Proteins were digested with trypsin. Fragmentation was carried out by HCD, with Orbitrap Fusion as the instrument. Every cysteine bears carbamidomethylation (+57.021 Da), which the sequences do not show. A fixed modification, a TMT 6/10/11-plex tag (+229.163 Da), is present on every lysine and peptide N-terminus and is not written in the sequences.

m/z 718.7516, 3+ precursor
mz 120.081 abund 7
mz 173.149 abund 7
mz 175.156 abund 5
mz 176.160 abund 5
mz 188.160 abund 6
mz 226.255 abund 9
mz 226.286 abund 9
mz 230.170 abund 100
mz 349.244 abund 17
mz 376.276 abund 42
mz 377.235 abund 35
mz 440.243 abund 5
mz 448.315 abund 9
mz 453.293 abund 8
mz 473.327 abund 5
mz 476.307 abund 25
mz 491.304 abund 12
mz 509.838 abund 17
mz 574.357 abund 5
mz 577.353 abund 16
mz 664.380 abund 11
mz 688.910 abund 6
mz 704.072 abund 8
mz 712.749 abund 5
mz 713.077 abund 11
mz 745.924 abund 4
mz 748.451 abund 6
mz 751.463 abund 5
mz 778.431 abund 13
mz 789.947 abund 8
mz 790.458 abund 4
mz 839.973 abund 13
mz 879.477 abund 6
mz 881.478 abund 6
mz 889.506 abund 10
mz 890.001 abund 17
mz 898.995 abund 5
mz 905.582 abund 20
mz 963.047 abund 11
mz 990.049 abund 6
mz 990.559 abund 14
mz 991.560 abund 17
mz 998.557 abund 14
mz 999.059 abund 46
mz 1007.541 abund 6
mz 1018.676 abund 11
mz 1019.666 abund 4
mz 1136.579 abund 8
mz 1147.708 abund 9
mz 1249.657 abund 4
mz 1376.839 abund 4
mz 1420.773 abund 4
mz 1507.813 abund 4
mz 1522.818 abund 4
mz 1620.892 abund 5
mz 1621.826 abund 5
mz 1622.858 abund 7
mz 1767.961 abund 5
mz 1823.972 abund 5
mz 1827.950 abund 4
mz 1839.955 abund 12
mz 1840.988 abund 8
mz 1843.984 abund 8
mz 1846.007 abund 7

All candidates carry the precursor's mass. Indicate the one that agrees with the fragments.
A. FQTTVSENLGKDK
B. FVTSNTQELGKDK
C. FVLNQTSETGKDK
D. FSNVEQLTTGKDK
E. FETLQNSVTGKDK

Best fit: B

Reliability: 99%
Matched peaks: 120.08 [imm(F)], 230.17 [intact tag], 349.24 [a1], 376.28 [y1], 377.24 [b1], 448.32 [a2], 453.29 [y4++], 476.31 [b2], 491.30 [y2], 509.84 [y5++], 574.36 [y6++], 577.35 [b3], 664.38 [b4], 688.91 [y8++], 712.75 [precursor-H2O+++], 713.08 [precursor-NH3+++], 745.92 [y9++], 778.43 [b5], 839.97 [y11++], 879.48 [b6], 881.48 [b12-NH3++], 889.51 [y12++], 890.00 [y12++ M+1], 905.58 [y4], 1007.54 [b7], 1018.68 [y5], 1136.58 [b8], 1147.71 [y6], 1249.66 [b9]